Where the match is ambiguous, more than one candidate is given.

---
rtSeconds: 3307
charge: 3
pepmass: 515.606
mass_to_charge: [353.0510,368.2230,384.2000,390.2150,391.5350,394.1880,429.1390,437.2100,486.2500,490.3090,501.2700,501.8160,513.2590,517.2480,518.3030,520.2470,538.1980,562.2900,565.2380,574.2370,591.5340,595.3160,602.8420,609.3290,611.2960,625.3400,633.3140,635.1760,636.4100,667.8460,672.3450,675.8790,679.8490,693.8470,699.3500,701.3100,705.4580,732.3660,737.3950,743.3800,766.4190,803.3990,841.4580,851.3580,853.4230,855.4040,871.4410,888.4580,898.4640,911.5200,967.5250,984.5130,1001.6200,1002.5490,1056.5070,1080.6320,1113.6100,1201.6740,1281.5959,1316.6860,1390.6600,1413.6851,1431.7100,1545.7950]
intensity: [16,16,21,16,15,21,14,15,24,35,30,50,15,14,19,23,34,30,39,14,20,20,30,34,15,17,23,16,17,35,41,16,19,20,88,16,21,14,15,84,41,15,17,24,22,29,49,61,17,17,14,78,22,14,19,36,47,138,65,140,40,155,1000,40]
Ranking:
1. LN[+0.9840]DSILQATEQRR: 40%
2. LNDSILQATEQRR selected as M+1: 25%
Neutral mass: 1543.796 Da
Assignments, assuming the first: 1431.71 (y12); 1413.69 (y12-H2O); 1316.69 (y11); 743.38 (y6-NH3); 984.51 (y8-NH3); 888.46 (y7); 871.44 (y7-NH3); 672.35 (y5-NH3); 501.27 (y8(2+))

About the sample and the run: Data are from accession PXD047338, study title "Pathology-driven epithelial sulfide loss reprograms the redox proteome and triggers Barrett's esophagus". Source organism: Homo sapiens. Conditions of this sample: material: esophageal biopsy. The sample was digested using trypsin. Mass spectrometer used: timsTOF Pro 2.